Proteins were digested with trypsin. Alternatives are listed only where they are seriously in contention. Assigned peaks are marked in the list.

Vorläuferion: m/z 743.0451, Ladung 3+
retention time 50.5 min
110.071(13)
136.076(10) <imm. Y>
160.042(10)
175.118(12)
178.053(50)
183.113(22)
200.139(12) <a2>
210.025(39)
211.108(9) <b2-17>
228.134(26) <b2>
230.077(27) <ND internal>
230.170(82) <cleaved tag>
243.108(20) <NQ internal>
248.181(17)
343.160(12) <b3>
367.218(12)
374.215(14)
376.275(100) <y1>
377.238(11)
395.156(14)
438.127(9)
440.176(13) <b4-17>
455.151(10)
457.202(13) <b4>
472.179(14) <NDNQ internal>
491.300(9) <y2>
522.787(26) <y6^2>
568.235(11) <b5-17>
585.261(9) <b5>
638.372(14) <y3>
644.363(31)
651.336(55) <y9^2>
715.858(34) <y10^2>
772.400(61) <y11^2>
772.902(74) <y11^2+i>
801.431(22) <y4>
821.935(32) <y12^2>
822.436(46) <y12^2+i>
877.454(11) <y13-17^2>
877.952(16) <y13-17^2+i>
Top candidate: INDNQVIEGAESRYFDK[TMT6plex]
Estimated confidence: 99%
Mods: a TMT 6/10/11-plex tag on K17 | Molecular formula: C94[13C]4H152N25[15N]O33 | Monoisotopic mass: 2226.1120 Da | Precursor mass error: +0.7 ppm | Share of listed intensity explained: 74% | Bonds covered: 12 of 16 | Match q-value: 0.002 | Precursor neutral mass: 2226.113 Da | Stretches of unproven order: I1-N2, G9-E11, S12-R13